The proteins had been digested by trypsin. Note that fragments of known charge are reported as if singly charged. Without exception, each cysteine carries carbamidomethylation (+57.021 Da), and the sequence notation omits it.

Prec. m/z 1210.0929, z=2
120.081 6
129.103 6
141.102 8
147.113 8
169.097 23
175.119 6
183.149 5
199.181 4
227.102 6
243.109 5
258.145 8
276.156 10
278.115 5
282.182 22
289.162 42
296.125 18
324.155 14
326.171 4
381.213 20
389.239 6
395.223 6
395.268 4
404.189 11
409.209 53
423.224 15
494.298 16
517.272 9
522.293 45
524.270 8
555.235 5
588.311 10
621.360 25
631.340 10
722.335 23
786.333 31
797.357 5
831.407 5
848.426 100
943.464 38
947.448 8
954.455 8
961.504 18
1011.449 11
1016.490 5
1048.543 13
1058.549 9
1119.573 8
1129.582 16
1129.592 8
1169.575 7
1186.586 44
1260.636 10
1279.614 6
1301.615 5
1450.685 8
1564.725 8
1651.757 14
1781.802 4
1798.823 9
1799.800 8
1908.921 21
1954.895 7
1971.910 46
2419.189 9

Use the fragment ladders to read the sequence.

The precursor appears at m/z 1210.0929 with charge 2+; its neutral mass is 2418.171 Da.

y series from the C-terminal end, starting value H2O + H+ (19.018):
y1 175.119: +156.101 = R
y2 289.162: +114.043 = N
y3 404.189: +115.027 = D
y4 517.272: +113.083 = L/I
y5 588.311: +71.039 = A
y7 848.426: +260.115 = tentatively L/I + M(+15.99), or P + Y, order unknown
y8 961.504: +113.078 = L/I
y9 1048.543: +87.039 = S
y10 1119.573: +71.030 = A
y11 1279.614: +160.041 = C(+57.02)
y13 1450.685: +171.071 = tentatively G + N, order unknown
y14 1564.725: +114.040 = N
y15 1651.757: +87.032 = S
y16 1798.823: +147.066 = F
Whole peptide (MH+) minus the last y ion: 620.36 = residues not identified by this step

b ladder as read from the N-terminus, with a proton (1.007) as the base:
b ion 296.125: +295.118 = residues not identified by this step
b ion 409.209: +113.084 = L/I
b ion 522.293: +113.084 = L/I
b ion 621.360: +99.067 = V

Combined: (295.118 Da)LLVFSN(171.071 Da)CASL(260.115 Da)ALDNR. These steps give only the mass of each gap. Leu and Ile weigh the same, so both are written L.

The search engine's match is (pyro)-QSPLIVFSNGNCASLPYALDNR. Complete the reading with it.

295.118 = (pyro)-QSP (calculated 295.117)
171.071 = GN (calculated 171.064)
260.115 = PY (calculated 260.116)
Whole peptide: calculated 2418.164 Da, measured 2418.171.

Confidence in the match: very strong, 99%
Fragment ions: imm F (120.081), y1 (175.119), b3-H2O (278.115), y2 (289.162), b3 (296.125), a4 (381.213), y3 (404.189), b4 (409.209), a5 (494.298), y4 (517.272), b5 (522.293), y5 (588.311), b6 (621.360), y7-NH3 (831.407), y7 (848.426), y8 (961.504), y9 (1048.543), y10 (1119.573), y11 (1279.614), y13 (1450.685), y14 (1564.725), y15 (1651.757), y16-NH3 (1781.802), y16 (1798.823), p (2419.189)